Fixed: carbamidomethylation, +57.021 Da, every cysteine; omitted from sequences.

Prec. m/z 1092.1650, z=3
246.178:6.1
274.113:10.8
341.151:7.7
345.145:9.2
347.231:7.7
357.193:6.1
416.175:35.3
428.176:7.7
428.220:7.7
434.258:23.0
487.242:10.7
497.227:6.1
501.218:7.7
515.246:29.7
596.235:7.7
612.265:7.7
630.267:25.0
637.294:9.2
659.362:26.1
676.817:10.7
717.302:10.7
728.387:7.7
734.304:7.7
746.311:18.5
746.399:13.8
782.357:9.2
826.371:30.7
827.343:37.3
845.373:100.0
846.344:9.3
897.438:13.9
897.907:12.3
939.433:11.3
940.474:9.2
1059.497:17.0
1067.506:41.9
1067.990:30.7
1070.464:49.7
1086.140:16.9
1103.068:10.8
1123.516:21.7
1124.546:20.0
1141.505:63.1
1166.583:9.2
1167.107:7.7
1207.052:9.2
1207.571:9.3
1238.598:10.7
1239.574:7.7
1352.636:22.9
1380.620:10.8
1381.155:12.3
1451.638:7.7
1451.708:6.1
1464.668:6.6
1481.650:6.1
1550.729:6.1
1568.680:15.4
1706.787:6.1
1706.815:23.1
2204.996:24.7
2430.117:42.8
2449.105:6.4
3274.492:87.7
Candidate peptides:
- SDAAAVDSQPGAAPNESPSAVNNGQLS[+79.9663]PGASTVK, probability 0.99
Modified residues: phosphorylation on S27; Molecular formula: C131H213N40O56P; Mass error: -1.7 ppm; Share of listed intensity explained: 77%; Bonds covered: 20 of 33; Observed mass: 3273.473 Da
Annotated peaks:
246.178:6.1 = y2
274.113:10.8 = n/a
341.151:7.7 = n/a
345.145:9.2 = b4
347.231:7.7 = y3
357.193:6.1 = n/a
416.175:35.3 = b5
428.176:7.7 = int DSQP
428.220:7.7 = n/a
434.258:23.0 = y4
487.242:10.7 = n/a
497.227:6.1 = b6-18
501.218:7.7 = n/a
515.246:29.7 = b6
596.235:7.7 = n/a
612.265:7.7 = b7-18
630.267:25.0 = b7
637.294:9.2 = n/a
659.362:26.1 = y7
676.817:10.7 = y13(2+)
717.302:10.7 = b8
728.387:7.7 = y8-98
734.304:7.7 = n/a
746.311:18.5 = n/a
746.399:13.8 = n/a
782.357:9.2 = n/a
826.371:30.7 = y8
827.343:37.3 = b9-18
845.373:100.0 = b9
846.344:9.3 = n/a
897.438:13.9 = y18(2+)
897.907:12.3 = n/a
939.433:11.3 = n/a
940.474:9.2 = n/a
1059.497:17.0 = p-98(3+)
1067.506:41.9 = y10
1067.990:30.7 = n/a
1070.464:49.7 = b12
1086.140:16.9 = n/a
1103.068:10.8 = n/a
1123.516:21.7 = b13-18
1124.546:20.0 = y11
1141.505:63.1 = b13
1166.583:9.2 = y25-98(2+)
1167.107:7.7 = n/a
1207.052:9.2 = y25-17(2+)
1207.571:9.3 = n/a
1238.598:10.7 = y12
1239.574:7.7 = n/a
1352.636:22.9 = y13
1380.620:10.8 = y28(2+)
1381.155:12.3 = y29-98(2+)
1451.638:7.7 = n/a
1451.708:6.1 = y14
1464.668:6.6 = n/a
1481.650:6.1 = b16
1550.729:6.1 = n/a
1568.680:15.4 = b17
1706.787:6.1 = n/a
1706.815:23.1 = y17
2204.996:24.7 = y22
2430.117:42.8 = y25
2449.105:6.4 = b26
3274.492:87.7 = p

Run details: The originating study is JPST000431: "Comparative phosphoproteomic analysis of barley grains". Conditions of this sample: organism: Hordeum vulgare; material: seed embryo; extract: phosphopeptide enrichment (HAMMOC). Proteins were subjected to digestion with trypsin. Run on TripleTOF 5600.